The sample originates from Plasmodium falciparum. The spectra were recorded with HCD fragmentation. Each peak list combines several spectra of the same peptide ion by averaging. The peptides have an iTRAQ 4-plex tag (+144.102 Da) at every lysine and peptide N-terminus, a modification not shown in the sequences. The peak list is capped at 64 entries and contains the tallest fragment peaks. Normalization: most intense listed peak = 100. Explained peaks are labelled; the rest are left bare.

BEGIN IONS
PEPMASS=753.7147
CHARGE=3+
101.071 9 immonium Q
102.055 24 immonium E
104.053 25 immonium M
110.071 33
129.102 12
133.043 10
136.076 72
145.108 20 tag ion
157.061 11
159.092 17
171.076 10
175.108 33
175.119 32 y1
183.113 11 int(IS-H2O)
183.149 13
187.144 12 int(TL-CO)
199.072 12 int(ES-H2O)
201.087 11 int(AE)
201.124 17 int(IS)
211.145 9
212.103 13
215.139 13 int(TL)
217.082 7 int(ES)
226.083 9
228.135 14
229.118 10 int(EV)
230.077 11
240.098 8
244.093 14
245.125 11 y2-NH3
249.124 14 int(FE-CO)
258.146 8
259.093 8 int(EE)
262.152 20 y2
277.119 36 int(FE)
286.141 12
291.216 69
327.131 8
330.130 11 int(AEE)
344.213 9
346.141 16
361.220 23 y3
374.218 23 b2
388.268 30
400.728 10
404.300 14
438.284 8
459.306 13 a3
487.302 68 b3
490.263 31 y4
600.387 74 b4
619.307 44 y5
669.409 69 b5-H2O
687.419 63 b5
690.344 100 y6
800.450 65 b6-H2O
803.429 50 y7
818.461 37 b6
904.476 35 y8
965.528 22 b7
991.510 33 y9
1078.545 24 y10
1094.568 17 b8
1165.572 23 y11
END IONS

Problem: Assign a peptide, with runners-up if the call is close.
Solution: TQLISMFESSSTLAEEVSR - high

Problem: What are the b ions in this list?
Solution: b2, b3, b4, b5, b6, b7 and b8.